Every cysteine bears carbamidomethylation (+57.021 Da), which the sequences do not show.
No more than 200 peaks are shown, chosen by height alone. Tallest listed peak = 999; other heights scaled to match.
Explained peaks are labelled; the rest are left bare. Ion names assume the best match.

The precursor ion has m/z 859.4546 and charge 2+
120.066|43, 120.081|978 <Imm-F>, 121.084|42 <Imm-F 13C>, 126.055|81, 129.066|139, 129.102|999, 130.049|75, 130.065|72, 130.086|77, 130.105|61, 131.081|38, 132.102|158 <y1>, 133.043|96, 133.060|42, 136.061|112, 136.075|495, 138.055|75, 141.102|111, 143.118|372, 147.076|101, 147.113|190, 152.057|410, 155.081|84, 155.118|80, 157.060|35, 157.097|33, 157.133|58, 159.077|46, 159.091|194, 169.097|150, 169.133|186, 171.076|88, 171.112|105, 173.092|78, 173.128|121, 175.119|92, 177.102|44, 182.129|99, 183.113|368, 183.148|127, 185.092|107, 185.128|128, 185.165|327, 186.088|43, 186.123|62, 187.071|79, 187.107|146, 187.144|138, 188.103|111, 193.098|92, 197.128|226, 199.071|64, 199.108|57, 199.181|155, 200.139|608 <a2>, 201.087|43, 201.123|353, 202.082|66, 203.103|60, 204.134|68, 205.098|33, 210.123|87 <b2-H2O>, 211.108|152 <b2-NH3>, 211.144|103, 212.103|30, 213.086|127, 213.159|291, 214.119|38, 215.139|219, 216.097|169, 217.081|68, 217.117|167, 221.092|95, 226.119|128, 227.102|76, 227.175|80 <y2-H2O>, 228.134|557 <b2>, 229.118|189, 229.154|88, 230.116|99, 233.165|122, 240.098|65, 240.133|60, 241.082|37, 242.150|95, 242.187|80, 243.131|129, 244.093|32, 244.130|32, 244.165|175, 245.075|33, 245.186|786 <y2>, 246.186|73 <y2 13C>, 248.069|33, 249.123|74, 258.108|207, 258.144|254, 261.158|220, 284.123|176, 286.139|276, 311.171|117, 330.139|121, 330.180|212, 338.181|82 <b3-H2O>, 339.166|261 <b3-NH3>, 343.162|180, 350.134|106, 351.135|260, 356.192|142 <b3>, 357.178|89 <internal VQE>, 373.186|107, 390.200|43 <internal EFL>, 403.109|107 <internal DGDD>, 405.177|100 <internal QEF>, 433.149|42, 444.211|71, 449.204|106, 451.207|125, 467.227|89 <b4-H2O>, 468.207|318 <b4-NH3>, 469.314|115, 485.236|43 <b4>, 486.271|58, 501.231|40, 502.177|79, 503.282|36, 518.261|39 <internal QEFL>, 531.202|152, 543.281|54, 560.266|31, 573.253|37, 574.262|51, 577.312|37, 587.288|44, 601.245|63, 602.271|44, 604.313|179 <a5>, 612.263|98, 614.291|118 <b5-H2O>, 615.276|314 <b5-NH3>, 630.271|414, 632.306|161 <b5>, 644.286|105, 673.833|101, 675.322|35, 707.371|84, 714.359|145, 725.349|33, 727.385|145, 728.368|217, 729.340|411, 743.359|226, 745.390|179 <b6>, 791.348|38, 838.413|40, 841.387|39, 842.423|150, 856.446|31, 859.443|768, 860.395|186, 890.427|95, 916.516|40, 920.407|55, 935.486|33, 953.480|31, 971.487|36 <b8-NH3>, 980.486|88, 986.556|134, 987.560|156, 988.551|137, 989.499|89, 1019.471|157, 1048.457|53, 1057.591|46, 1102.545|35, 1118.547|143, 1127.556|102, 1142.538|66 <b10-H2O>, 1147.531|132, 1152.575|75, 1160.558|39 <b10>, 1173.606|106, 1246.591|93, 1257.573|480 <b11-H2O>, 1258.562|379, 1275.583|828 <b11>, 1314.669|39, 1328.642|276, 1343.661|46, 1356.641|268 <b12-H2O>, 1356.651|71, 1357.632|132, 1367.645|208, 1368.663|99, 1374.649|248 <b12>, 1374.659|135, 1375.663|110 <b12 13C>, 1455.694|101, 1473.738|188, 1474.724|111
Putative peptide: QVQEFLKDGDDVVII (99%)
Modifications: none
Monoisotopic mass: 1716.8934 Da
Mass error: +0.7 ppm
Matched intensity: 27%
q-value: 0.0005
Cleavage: one end was not made by the enzyme

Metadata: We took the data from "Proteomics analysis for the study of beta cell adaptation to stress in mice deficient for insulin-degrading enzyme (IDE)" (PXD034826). Origin (species): Mus musculus. Cleaved with trypsin. Measured on timsTOF. The software merged each recognised isotope cluster into one peak at charge 1.